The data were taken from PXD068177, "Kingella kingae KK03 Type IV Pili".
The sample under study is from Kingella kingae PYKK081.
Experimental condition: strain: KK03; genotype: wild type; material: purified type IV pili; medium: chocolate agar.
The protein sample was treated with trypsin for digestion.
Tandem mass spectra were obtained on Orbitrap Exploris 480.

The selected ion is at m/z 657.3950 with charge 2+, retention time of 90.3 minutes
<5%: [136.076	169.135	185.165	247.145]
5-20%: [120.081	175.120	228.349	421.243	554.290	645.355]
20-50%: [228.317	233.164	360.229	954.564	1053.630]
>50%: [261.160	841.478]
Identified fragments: {"120.081": "F immonium", "175.120": "y1", "233.164": "a2", "247.145": "FV internal", "261.160": "b2", "360.229": "b3", "421.243": "y7 2+", "645.355": "y5", "841.478": "y7", "954.564": "y8", "1053.630": "y9"}
Top hit: IFVLPVEEVIR - very high, 99%
Modifications: none
Calculated mass: 1312.7755 Da
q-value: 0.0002
Source protein: Nitrogen regulatory protein P-II 1 (glnB, A0AAX2J3V4)
Protein positions: 91-101
Organism: Kingella kingae
Measured neutral mass: 1312.775 Da
Order taken from the database: I1-F2, P5-V6, E7-I10